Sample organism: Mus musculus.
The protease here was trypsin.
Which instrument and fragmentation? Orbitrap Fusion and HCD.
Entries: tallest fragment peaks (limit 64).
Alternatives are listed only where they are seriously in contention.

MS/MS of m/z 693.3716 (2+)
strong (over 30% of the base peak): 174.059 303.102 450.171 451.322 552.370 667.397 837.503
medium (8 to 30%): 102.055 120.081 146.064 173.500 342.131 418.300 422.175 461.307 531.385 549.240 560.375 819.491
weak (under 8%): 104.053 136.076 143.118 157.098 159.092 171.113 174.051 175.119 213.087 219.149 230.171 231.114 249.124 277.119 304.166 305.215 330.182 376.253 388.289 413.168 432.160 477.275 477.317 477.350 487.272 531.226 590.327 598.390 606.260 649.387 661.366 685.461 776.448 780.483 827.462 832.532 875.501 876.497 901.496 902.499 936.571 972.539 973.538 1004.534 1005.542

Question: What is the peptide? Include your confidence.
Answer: [Acetyl]-MEFVLSADK[TMTpro] (confidence 98%)

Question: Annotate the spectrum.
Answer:
immonium E 102.06
immonium M 104.05
immonium F 120.08
a1 146.06
b1 174.06
EF-CO internal 249.12
EF internal 277.12
b2 303.10
cleaved tag 305.22
a3 422.18
b3-H2O 432.16
b3 450.17
y1 451.32
b4-H2O 531.23
b4 549.24
y5-H2O 819.49
y5 837.50
y6 936.57
Probably co-isolated: [TMTpro]-GVVPEDAVETLAGSLGTR (3+, m/z 692.38): y1 175.12, b2 461.31, b3 560.38, y6 590.33, y7 661.37, y9 875.50, b6 901.50, b7 972.54, y10 1004.53